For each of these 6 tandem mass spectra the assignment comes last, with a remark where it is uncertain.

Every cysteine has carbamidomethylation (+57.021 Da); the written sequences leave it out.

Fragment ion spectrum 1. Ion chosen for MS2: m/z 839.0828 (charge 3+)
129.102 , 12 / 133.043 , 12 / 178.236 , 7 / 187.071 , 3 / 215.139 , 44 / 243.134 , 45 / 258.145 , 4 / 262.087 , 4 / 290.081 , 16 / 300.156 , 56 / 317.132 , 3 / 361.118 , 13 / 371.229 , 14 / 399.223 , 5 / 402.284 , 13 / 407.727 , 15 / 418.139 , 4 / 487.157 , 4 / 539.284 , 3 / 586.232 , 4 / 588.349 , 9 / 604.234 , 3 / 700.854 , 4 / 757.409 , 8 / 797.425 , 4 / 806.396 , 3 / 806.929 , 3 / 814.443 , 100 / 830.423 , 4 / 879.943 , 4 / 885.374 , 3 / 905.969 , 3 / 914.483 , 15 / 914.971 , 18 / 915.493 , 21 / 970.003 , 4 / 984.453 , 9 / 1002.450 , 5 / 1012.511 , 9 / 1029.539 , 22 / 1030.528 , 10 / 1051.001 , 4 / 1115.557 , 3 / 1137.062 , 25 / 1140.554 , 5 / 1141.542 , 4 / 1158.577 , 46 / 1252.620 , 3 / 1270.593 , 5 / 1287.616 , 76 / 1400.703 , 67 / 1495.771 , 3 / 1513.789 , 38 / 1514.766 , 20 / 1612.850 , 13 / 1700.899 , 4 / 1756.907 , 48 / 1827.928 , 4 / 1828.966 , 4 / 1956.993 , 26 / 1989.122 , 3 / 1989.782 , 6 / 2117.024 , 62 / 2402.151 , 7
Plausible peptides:
* IEGVCEAGSVLLEENTPEADRVK (prob. 0.99)
Modified residues: only the fixed ones
Elemental formula: C105H175N29O40S
Calculated mass: 2514.2272 Da
Matched intensity: 89%
Peak labels:
129.102 , 12 y1-H2O / 133.043 , 12 imm(C(cam)) / 178.236 , 7 unknown / 187.071 , 3 int(EG) / 215.139 , 44 a2 / 243.134 , 45 b2 / 258.145 , 4 unknown / 262.087 , 4 int(CE-CO) / 290.081 , 16 int(CE) / 300.156 , 56 b3 / 317.132 , 3 unknown / 361.118 , 13 int(CEA) / 371.229 , 14 a4 / 399.223 , 5 b4 / 402.284 , 13 y3 / 407.727 , 15 y7++ / 418.139 , 4 int(CEAG) / 487.157 , 4 unknown / 539.284 , 3 unknown / 586.232 , 4 unknown / 588.349 , 9 y5 / 604.234 , 3 unknown / 700.854 , 4 y12++ / 757.409 , 8 y13++ / 797.425 , 4 y7-NH3 / 806.396 , 3 unknown / 806.929 , 3 y14++ / 814.443 , 100 y7 / 830.423 , 4 unknown / 879.943 , 4 unknown / 885.374 , 3 b9-H2O / 905.969 , 3 y17-NH3++ / 914.483 , 15 y17++ / 914.971 , 18 unknown / 915.493 , 21 y8 / 970.003 , 4 y18-H2O++ / 984.453 , 9 b10-H2O / 1002.450 , 5 b10 / 1012.511 , 9 y9-NH3 / 1029.539 , 22 y9 / 1030.528 , 10 unknown / 1051.001 , 4 unknown / 1115.557 , 3 b11 / 1137.062 , 25 y21++ / 1140.554 , 5 y10-H2O / 1141.542 , 4 y10-NH3 / 1158.577 , 46 y10 / 1252.620 , 3 unknown / 1270.593 , 5 y11-NH3 / 1287.616 , 76 y11 / 1400.703 , 67 y12 / 1495.771 , 3 y13-H2O / 1513.789 , 38 y13 / 1514.766 , 20 unknown / 1612.850 , 13 y14 / 1700.899 , 4 unknown / 1756.907 , 48 y16 / 1827.928 , 4 y17 / 1828.966 , 4 unknown / 1956.993 , 26 y18 / 1989.122 , 3 unknown / 1989.782 , 6 unknown / 2117.024 , 62 y19 / 2402.151 , 7 y22

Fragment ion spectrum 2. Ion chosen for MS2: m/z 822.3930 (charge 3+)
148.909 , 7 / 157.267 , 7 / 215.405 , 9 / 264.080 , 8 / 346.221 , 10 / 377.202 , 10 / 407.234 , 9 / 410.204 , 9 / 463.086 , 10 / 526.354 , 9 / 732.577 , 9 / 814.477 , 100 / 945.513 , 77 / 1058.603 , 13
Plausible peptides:
* NKSEGEAM(+15.99)DVDTNLMGQIDLLR (prob. 0.60)
Peak labels:
148.909 , 7 unknown / 157.267 , 7 unknown / 215.405 , 9 unknown / 264.080 , 8 unknown / 346.221 , 10 unknown / 377.202 , 10 unknown / 407.234 , 9 unknown / 410.204 , 9 unknown / 463.086 , 10 unknown / 526.354 , 9 unknown / 732.577 , 9 unknown / 814.477 , 100 y7 / 945.513 , 77 y8 / 1058.603 , 13 y9

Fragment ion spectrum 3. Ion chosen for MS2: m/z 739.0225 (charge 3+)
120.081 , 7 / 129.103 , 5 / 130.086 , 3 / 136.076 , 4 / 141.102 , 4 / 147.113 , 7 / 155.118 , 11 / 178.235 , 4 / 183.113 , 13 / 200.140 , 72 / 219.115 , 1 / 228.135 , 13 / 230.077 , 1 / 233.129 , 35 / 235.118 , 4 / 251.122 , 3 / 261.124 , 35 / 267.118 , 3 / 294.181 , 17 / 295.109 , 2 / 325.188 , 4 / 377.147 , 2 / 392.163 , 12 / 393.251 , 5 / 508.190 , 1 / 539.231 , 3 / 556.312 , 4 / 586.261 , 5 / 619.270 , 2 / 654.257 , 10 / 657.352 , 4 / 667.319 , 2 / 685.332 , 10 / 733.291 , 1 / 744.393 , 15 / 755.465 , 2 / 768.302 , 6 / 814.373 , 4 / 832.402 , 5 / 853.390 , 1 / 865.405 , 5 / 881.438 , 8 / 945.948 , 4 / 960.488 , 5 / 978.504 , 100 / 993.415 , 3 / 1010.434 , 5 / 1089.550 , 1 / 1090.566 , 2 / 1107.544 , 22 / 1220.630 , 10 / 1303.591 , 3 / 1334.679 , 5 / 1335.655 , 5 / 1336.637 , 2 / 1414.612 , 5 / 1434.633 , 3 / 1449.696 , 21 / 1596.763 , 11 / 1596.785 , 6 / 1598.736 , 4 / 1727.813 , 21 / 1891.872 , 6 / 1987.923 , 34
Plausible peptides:
* NLPYMFDNLEPHSTYVFK (prob. 0.99)
Modified residues: none
Elemental formula: C104H147N23O29S
Calculated mass: 2214.0456 Da
Matched intensity: 83%
Peak labels:
120.081 , 7 imm(F) / 129.103 , 5 y1-H2O / 130.086 , 3 y1-NH3 / 136.076 , 4 imm(Y) / 141.102 , 4 unknown / 147.113 , 7 y1 / 155.118 , 11 unknown / 178.235 , 4 unknown / 183.113 , 13 unknown / 200.140 , 72 a2 / 219.115 , 1 unknown / 228.135 , 13 b2 / 230.077 , 1 int(DN) / 233.129 , 35 int(PY-CO) / 235.118 , 4 int(PH) / 251.122 , 3 unknown / 261.124 , 35 int(PY) / 267.118 , 3 int(YM-CO) / 294.181 , 17 y2 / 295.109 , 2 int(YM) / 325.188 , 4 b3 / 377.147 , 2 int(FDN) / 392.163 , 12 int(PYM) / 393.251 , 5 y3 / 508.190 , 1 int(MFDN) / 539.231 , 3 int(PYMF) / 556.312 , 4 y4 / 586.261 , 5 int(PHSTY) / 619.270 , 2 unknown / 654.257 , 10 int(PYMFD) / 657.352 , 4 y5 / 667.319 , 2 unknown / 685.332 , 10 int(PHSTYV) / 733.291 , 1 unknown / 744.393 , 15 y6 / 755.465 , 2 unknown / 768.302 , 6 int(PYMFDN) / 814.373 , 4 unknown / 832.402 , 5 unknown / 853.390 , 1 unknown / 865.405 , 5 unknown / 881.438 , 8 unknown / 945.948 , 4 y15++ / 960.488 , 5 y8-H2O / 978.504 , 100 y8 / 993.415 , 3 unknown / 1010.434 , 5 unknown / 1089.550 , 1 y9-H2O / 1090.566 , 2 unknown / 1107.544 , 22 y9 / 1220.630 , 10 y10 / 1303.591 , 3 unknown / 1334.679 , 5 y11 / 1335.655 , 5 unknown / 1336.637 , 2 unknown / 1414.612 , 5 unknown / 1434.633 , 3 unknown / 1449.696 , 21 y12 / 1596.763 , 11 y13 / 1596.785 , 6 unknown / 1598.736 , 4 unknown / 1727.813 , 21 y14 / 1891.872 , 6 unknown / 1987.923 , 34 y16

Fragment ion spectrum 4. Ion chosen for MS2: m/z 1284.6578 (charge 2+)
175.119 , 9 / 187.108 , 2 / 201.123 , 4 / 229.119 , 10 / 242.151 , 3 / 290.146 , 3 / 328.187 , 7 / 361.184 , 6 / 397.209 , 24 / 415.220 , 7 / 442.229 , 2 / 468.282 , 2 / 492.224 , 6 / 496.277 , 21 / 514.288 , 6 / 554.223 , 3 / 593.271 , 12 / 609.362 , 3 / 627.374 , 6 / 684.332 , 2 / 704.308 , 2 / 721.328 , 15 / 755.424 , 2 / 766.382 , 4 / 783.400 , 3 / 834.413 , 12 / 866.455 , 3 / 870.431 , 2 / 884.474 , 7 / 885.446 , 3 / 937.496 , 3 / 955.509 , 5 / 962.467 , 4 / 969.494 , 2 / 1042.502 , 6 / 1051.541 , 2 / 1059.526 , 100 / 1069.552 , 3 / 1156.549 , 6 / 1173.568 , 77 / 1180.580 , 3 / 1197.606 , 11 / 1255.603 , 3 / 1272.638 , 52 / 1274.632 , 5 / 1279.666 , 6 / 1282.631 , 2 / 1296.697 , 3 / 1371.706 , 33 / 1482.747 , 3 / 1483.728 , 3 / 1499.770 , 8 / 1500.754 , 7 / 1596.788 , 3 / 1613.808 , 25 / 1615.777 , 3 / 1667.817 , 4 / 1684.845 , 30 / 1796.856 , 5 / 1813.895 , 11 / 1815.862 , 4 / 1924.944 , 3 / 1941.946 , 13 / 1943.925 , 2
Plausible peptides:
* DLVSVLQEANQVVNPQLQTMADR (prob. 0.99)
Modified residues: none
Elemental formula: C108H182N32O38S
Calculated mass: 2567.3014 Da
Matched intensity: 92%
Peak labels:
175.119 , 9 y1 / 187.108 , 2 int(VS) / 201.123 , 4 a2 / 229.119 , 10 b2 / 242.151 , 3 int(LQ) / 290.146 , 3 y2 / 328.187 , 7 b3 / 361.184 , 6 y3 / 397.209 , 24 b4-H2O / 415.220 , 7 b4 / 442.229 , 2 int(LQEA) / 468.282 , 2 unknown / 492.224 , 6 y4 / 496.277 , 21 b5-H2O / 514.288 , 6 b5 / 554.223 , 3 unknown / 593.271 , 12 y5 / 609.362 , 3 b6-H2O / 627.374 , 6 b6 / 684.332 , 2 unknown / 704.308 , 2 y6-NH3 / 721.328 , 15 y6 / 755.424 , 2 b7 / 766.382 , 4 unknown / 783.400 , 3 unknown / 834.413 , 12 y7 / 866.455 , 3 b8-H2O / 870.431 , 2 unknown / 884.474 , 7 b8 / 885.446 , 3 unknown / 937.496 , 3 b9-H2O / 955.509 , 5 b9 / 962.467 , 4 y8 / 969.494 , 2 unknown / 1042.502 , 6 y9-NH3 / 1051.541 , 2 b10-H2O / 1059.526 , 100 y9 / 1069.552 , 3 b10 / 1156.549 , 6 y10-NH3 / 1173.568 , 77 y10 / 1180.580 , 3 b11-NH3 / 1197.606 , 11 b11 / 1255.603 , 3 y11-NH3 / 1272.638 , 52 y11 / 1274.632 , 5 unknown / 1279.666 , 6 b12-NH3 / 1282.631 , 2 unknown / 1296.697 , 3 unknown / 1371.706 , 33 y12 / 1482.747 , 3 y13-NH3 / 1483.728 , 3 unknown / 1499.770 , 8 y13 / 1500.754 , 7 unknown / 1596.788 , 3 y14-NH3 / 1613.808 , 25 y14 / 1615.777 , 3 unknown / 1667.817 , 4 y15-NH3 / 1684.845 , 30 y15 / 1796.856 , 5 y16-NH3 / 1813.895 , 11 y16 / 1815.862 , 4 unknown / 1924.944 , 3 unknown / 1941.946 , 13 y17 / 1943.925 , 2 unknown

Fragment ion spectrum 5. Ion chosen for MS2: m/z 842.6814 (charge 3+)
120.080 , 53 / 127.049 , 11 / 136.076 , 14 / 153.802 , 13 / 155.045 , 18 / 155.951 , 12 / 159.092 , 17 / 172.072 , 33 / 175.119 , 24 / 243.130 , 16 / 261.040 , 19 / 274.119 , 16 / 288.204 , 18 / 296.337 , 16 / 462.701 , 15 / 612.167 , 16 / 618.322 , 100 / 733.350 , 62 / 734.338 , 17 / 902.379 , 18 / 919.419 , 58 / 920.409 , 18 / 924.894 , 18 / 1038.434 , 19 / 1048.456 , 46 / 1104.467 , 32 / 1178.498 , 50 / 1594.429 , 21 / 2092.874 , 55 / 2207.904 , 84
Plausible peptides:
* GNFDDEEQREEEEWDSLNER (prob. 0.90)
Modified residues: none
Elemental formula: C103H148N30O45
Calculated mass: 2525.0215 Da
Matched intensity: 63%
Peak labels:
120.080 , 53 imm(F) / 127.049 , 11 unknown / 136.076 , 14 unknown / 153.802 , 13 unknown / 155.045 , 18 b2-NH3 / 155.951 , 12 unknown / 159.092 , 17 imm(W) / 172.072 , 33 b2 / 175.119 , 24 y1 / 243.130 , 16 unknown / 261.040 , 19 unknown / 274.119 , 16 unknown / 288.204 , 18 unknown / 296.337 , 16 unknown / 462.701 , 15 unknown / 612.167 , 16 unknown / 618.322 , 100 y5 / 733.350 , 62 y6 / 734.338 , 17 unknown / 902.379 , 18 unknown / 919.419 , 58 y7 / 920.409 , 18 unknown / 924.894 , 18 y14++ / 1038.434 , 19 y16-NH3++ / 1048.456 , 46 unknown / 1104.467 , 32 y17++ / 1178.498 , 50 unknown / 1594.429 , 21 unknown / 2092.874 , 55 y16 / 2207.904 , 84 y17

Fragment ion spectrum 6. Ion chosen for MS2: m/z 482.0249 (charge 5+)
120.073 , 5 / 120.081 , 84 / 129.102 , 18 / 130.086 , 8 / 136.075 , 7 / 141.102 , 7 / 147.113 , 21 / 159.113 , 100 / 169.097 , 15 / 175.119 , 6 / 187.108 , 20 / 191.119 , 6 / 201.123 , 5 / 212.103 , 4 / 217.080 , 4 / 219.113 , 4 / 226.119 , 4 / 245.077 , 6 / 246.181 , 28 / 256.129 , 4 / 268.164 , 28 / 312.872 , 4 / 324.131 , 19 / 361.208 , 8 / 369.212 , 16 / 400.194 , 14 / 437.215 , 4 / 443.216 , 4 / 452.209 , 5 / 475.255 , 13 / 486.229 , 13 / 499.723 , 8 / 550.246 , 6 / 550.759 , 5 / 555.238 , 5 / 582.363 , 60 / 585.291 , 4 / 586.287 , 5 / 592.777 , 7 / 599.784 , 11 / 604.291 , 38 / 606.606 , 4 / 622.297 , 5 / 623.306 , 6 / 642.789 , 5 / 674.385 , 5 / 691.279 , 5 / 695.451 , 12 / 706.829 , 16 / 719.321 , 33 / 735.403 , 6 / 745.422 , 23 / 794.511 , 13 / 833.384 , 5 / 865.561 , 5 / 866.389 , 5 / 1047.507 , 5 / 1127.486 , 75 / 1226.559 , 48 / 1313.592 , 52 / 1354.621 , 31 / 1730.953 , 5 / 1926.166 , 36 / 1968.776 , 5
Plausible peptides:
* SVADHLGTEHHEVQFDENDVK (prob. 0.99)
Modified residues: none
Elemental formula: C102H152N30O38
Calculated mass: 2405.0884 Da
Matched intensity: 49%
Peak labels:
120.073 , 5 unknown / 120.081 , 84 imm(F) / 129.102 , 18 y1-H2O / 130.086 , 8 y1-NH3 / 136.075 , 7 unknown / 141.102 , 7 unknown / 147.113 , 21 y1 / 159.113 , 100 a2 / 169.097 , 15 b2-H2O / 175.119 , 6 unknown / 187.108 , 20 b2 / 191.119 , 6 unknown / 201.123 , 5 unknown / 212.103 , 4 unknown / 217.080 , 4 int(DE-CO) / 219.113 , 4 unknown / 226.119 , 4 unknown / 245.077 , 6 int(DE) / 246.181 , 28 y2 / 256.129 , 4 unknown / 268.164 , 28 unknown / 312.872 , 4 unknown / 324.131 , 19 int(ADH) / 361.208 , 8 y3 / 369.212 , 16 unknown / 400.194 , 14 unknown / 437.215 , 4 int(ADHL) / 443.216 , 4 unknown / 452.209 , 5 unknown / 475.255 , 13 y4 / 486.229 , 13 unknown / 499.723 , 8 unknown / 550.246 , 6 unknown / 550.759 , 5 unknown / 555.238 , 5 unknown / 582.363 , 60 unknown / 585.291 , 4 unknown / 586.287 , 5 y5-H2O / 592.777 , 7 b11++ / 599.784 , 11 unknown / 604.291 , 38 y5 / 606.606 , 4 unknown / 622.297 , 5 unknown / 623.306 , 6 unknown / 642.789 , 5 unknown / 674.385 , 5 unknown / 691.279 , 5 unknown / 695.451 , 12 unknown / 706.829 , 16 b13++ / 719.321 , 33 y6 / 735.403 , 6 unknown / 745.422 , 23 unknown / 794.511 , 13 unknown / 833.384 , 5 unknown / 865.561 , 5 unknown / 866.389 , 5 y7 / 1047.507 , 5 unknown / 1127.486 , 75 unknown / 1226.559 , 48 unknown / 1313.592 , 52 b12 / 1354.621 , 31 unknown / 1730.953 , 5 unknown / 1926.166 , 36 unknown / 1968.776 , 5 unknown

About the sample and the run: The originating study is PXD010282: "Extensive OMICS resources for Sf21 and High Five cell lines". Species listed for the study: Spodoptera frugiperda and Trichoplusia ni. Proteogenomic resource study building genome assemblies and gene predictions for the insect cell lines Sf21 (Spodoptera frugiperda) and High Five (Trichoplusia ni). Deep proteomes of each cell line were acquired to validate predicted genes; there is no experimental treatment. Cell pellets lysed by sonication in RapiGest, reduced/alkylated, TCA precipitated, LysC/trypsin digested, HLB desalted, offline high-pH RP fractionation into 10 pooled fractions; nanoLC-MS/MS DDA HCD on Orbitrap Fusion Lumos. Proteins were subjected to digestion with trypsin. Where isotope peaks gave a fragment's charge, it was converted to its singly charged m/z.